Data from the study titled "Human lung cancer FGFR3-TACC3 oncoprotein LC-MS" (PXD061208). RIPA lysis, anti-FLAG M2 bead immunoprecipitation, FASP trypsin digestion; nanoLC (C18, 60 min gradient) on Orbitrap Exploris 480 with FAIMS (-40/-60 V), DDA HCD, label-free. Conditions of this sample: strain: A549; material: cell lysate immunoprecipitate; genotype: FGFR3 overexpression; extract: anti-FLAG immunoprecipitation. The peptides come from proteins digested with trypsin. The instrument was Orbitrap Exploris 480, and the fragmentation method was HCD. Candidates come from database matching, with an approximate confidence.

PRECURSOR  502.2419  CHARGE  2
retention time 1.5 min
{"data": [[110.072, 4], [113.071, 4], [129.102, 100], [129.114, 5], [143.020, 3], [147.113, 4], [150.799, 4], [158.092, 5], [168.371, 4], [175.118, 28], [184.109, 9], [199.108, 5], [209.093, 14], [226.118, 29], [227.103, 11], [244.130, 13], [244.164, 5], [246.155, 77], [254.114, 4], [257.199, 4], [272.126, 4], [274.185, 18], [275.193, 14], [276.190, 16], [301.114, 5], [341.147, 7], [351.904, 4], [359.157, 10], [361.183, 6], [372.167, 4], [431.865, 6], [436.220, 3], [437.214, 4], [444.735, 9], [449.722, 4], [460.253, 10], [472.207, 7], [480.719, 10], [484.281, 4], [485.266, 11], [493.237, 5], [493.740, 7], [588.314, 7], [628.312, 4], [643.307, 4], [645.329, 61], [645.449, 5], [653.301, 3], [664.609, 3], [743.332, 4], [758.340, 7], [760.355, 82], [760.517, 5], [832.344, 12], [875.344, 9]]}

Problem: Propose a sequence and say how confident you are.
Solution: DKDGQVDAR (secure)

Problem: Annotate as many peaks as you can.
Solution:
- 129.114: imm(R)
- 158.092: y1-NH3
- 175.118: y1
- 226.118: b2-H2O
- 227.103: b2-NH3
- 244.130: b2
- 246.155: y2
- 301.114: DGQ internal
- 341.147: b3-H2O
- 359.157: b3
- 361.183: y3
- 372.167: y7-NH3^2+
- 436.220: y8-NH3^2+
- 444.735: y8^2+
- 460.253: y4
- 493.237: parent-H2O^2+
- 493.740: parent-NH3^2+
- 588.314: y5
- 628.312: y6-NH3
- 643.307: b6
- 645.329: y6
- 743.332: y7-NH3
- 758.340: b7
- 760.355: y7

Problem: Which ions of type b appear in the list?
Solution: b2, b3, b6 and b7.

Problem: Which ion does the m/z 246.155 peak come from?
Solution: The ion observed at m/z 246.155 is y2. It represents the last 2 residues (AR), charge 1+.

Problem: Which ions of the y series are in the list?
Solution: y1, y2, y3, y4, y5, y6, y7 and y8.